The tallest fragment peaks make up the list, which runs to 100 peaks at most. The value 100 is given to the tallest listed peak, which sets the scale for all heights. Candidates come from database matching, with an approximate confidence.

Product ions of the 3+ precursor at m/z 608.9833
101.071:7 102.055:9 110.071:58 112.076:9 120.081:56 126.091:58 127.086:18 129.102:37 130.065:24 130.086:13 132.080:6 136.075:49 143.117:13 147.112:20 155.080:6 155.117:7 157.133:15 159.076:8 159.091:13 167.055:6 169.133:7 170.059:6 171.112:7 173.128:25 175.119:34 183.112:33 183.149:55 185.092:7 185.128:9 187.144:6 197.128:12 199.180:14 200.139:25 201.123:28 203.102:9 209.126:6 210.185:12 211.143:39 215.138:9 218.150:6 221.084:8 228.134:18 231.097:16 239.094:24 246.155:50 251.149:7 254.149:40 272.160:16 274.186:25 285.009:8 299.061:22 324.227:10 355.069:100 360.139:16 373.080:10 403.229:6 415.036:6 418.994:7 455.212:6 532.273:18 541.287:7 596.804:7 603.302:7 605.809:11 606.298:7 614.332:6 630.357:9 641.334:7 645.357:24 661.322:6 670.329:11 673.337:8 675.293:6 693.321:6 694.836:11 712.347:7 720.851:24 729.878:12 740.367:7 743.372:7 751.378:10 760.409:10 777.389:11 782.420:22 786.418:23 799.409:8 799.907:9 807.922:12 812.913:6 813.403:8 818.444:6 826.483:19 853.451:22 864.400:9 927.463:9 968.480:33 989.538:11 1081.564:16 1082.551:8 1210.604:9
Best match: LSALTEEIDAHLEEVR
P(correct): 99%
Mods: none
Molecular formula: C78H129N21O29
Mass error: +0.9 ppm
Share of listed intensity explained: 32%
Cleavages seen: 14 of 15
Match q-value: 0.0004
From protein: Diaminobutyrate-pyruvate aminotransferase (SCO6279, Q93S10)
Residues: 140-155
Measured neutral mass: 1823.928 Da
Residues whose order the peaks leave open: L1-S2
Fragment matches: 102.06 (immonium E), 110.07 (immonium H), 173.13 (a2), 175.12 (y1), 183.11 (b2-18), 201.12 (b2), 254.15 (b3-18), 272.16 (b3), 274.19 (y2), 360.14 (internal TEE), 403.23 (y3), 532.27 (y4), 541.29 (y9^2), 596.80 (y10-18^2), 603.30 (precursor-17^3), 605.81 (y10^2), 645.36 (y5), 661.32 (y11-18^2), 670.33 (y11^2), 720.85 (y12^2), 777.39 (y13^2), 782.42 (y6), 812.91 (y14^2), 853.45 (y7), 968.48 (y8), 1081.56 (y9), 1210.60 (y10)

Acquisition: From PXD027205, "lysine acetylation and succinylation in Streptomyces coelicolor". Species: Streptomyces coelicolor. The study maps lysine acetylation and succinylation in Streptomyces coelicolor and tests how deleting the sirtuin-type deacylases CobB1 and CobB2 changes them. Wild type was profiled for the acetylome, and wild type, ∆SccobB1 and ∆SccobB2 were quantified in three biological replicates after antibody enrichment of acetylated or succinylated peptides. Experimental condition: strain: M145; material: mycelium cells; medium: TSB with 50 mM glucose; time: log phase, 2 days. Digestion enzyme: trypsin. Fragmentation by HCD; spectra measured on Q Exactive HF-X.